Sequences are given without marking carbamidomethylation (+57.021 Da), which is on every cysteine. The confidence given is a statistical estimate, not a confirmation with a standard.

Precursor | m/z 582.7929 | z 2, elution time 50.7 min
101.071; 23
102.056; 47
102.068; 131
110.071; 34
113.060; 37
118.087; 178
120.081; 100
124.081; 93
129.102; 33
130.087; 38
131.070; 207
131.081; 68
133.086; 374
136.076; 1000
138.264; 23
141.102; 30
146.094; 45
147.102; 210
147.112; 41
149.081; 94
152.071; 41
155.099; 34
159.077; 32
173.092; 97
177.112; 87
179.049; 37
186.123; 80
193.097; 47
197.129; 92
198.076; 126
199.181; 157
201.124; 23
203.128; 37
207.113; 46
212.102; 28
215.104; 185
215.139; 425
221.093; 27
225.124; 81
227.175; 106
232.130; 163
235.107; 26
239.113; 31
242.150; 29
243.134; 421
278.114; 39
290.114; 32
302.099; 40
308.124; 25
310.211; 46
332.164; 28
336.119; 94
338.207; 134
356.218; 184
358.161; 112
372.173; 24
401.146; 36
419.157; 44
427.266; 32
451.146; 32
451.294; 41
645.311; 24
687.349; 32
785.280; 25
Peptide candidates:
* ELLLEDGYNV	40%
* none of these	60%
Peak labels:
ion	m/z
a1	102.056
y1	118.087
Y immonium	136.076
internal-GY-CO	193.097
internal-LL-CO	199.181
y2-NH3	215.104
a2	215.139
internal-GY	221.093
b2-H2O	225.124
internal-LL	227.175
y2	232.130
b2	243.134
internal-YN	278.114
internal-EDG	302.099
internal-DGY	336.119
b3-H2O	338.207
b3	356.218
internal-LED	358.161
b4-H2O	451.294

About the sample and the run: Peptides were produced with trypsin as the protease. The data come from Q Exactive HF.